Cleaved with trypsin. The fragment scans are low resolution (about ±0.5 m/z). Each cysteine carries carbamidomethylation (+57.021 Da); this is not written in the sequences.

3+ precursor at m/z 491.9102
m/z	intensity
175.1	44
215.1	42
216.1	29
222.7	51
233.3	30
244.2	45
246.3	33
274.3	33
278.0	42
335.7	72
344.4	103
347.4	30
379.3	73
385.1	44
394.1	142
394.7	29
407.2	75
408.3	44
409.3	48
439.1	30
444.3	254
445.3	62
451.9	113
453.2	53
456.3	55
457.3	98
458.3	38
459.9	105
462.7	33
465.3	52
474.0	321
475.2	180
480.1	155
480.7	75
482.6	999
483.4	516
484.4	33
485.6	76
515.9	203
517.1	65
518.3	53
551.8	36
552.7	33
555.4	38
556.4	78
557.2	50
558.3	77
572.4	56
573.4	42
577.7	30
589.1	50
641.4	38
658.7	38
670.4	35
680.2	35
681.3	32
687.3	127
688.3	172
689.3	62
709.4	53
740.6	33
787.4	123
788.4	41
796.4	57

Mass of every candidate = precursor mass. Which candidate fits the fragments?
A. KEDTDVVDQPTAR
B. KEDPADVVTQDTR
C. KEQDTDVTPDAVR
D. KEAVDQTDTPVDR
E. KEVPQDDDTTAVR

A, sequence KEDTDVVDQPTAR. Matches among the b and y ions: 15 for A, 2 for B, 7 for C, 5 for D and 2 for E.

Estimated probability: 0.99
Assignments:
m/z 175.1: y1
m/z 246.3: y2
m/z 344.4: y6^2
m/z 394.1: b7^2 or y7^2
m/z 444.3: y4
m/z 445.3: y4 M+1
m/z 451.9: b8^2
m/z 457.3: b4-17
m/z 458.3: b4-17 M+1
m/z 474.0: b4
m/z 515.9: b9^2
m/z 572.4: y5
m/z 687.3: y6
m/z 688.3: b6
m/z 689.3: b6 M+1
m/z 787.4: b7
m/z 788.4: b7 M+1